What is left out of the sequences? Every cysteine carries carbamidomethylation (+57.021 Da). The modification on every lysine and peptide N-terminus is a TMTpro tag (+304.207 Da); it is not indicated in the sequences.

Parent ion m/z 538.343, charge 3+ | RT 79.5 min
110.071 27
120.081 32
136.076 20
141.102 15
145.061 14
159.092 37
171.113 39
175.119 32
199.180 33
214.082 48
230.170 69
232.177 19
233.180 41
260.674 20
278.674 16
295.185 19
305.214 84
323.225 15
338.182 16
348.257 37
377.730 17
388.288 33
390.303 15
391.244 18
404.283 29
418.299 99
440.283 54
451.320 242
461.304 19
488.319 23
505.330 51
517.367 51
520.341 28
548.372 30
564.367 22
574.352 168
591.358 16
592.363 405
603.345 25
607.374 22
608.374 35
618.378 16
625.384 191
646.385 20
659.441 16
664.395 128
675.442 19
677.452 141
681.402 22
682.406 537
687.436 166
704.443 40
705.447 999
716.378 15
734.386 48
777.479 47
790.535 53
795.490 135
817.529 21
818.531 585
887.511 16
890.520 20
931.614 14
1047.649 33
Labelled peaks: 451.320 y1+, 625.384 y3+, 682.406 y4+, 795.490 y5+, 418.299 b1+, 505.330 b2+, 592.363 b3+, 705.447 b4+, 818.531 b5+, 931.614 b6+, 520.341 y2-H2O+, 260.674 y2-H2O++, 607.374 y3-H2O+, 664.395 y4-H2O+, 777.479 y5-H2O+, 574.352 b3-H2O+, 687.436 b4-H2O+, 390.303 a1+, 564.367 a3+, 677.452 a4+, 790.535 a5+, 145.061 int GS, 171.113 int IG, 305.214 whole tag
Interpretation: LSSLIIGSSK (99%)
Modifications: only the fixed ones; Molecular formula: C60[13C]14H131N13[15N]4O21; Theoretical neutral mass: 1612.0057 Da; Matched intensity: 79%; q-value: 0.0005; Protein: La ribonucleoprotein 4B (Larp4b, A0A8I6AUI4); Protein positions: 1528-1537; Organism: Rattus norvegicus; Observed mass: 1612.007 Da; Order not fixed by the main ion series: none

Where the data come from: Origin (species): Rattus norvegicus. The sample: material: hippocampus; time: aged (70 weeks old at start); tmt mix: ethanol gavage and water gavage rats; fraction: 1. For digestion, trypsin was used. Spectra from Q Exactive HF.